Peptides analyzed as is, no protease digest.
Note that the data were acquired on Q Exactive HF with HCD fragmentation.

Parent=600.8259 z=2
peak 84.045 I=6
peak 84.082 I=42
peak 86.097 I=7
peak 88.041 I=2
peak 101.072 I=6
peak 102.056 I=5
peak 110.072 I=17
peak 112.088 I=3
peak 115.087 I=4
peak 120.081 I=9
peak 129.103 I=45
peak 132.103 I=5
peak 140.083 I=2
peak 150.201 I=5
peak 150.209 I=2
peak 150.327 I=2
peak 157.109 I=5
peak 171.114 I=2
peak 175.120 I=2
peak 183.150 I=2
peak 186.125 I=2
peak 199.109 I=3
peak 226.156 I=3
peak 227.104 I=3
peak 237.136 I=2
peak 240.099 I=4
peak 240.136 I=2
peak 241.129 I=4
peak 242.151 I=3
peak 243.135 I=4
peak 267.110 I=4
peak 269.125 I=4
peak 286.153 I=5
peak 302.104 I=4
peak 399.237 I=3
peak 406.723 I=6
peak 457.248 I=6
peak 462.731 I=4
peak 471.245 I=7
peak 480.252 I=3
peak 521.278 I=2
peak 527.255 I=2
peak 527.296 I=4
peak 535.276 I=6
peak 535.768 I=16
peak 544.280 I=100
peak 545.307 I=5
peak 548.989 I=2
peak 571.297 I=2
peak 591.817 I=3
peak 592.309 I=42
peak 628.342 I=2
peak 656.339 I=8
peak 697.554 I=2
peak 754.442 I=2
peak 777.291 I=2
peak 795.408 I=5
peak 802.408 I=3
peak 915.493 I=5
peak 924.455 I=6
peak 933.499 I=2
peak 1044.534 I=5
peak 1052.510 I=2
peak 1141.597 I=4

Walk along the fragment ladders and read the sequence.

The precursor m/z of 600.8259 at charge 2+ translates to a neutral mass of 1199.637 Da.

y series from the C-terminal end, starting value H2O + H+ (19.018):
y1 132.103: +113.085 = L/I
y? 545.307: +413.204 = residues left unassigned
y? 802.408: +257.101 = a gap that fits A + W, or E + Q (order open)
y? 915.493: +113.085 = L/I
y? 1044.534: +129.041 = E
Step from the last y ion to MH+: 156.11 = R

b ladder, read from the N-terminal end, beginning with a proton (1.007):
b2 286.153: +285.146 = a gap that fits E + R, or V + W (order open)
b3 399.237: +113.084 = L/I
b4 527.296: +128.059 = Q
b5 656.339: +129.043 = E

Combined: RELQE<413.204>L. These steps give only the mass of each gap. L stands for leucine or isoleucine, which have the same mass.

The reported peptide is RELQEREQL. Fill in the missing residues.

REQ accounts for the 413.204 gap (calc. 413.202).
Total: 1199.626 Da calculated, 1199.637 Da from the precursor.

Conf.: 0.99
Labelled peaks:
  132.10 y1
  545.31 y4
  802.41 y6
  915.49 y7
  1044.53 y8
  286.15 b2
  399.24 b3
  527.30 b4
  656.34 b5
  406.72 b6^2
  471.25 b7^2
  535.28 b8^2
  242.15 y2-18
  243.14 y2-17
  269.13 b2-17
  795.41 b6-17
  924.46 b7-17
  462.73 b7-17^2
  1052.51 b8-17
  628.34 a5
  591.82 parent-18^2
  592.31 parent-17^2
  84.05 Imm-E-18
  86.10 Imm-L/I
  101.07 Imm-Q
  102.06 Imm-E
  112.09 Imm-R-17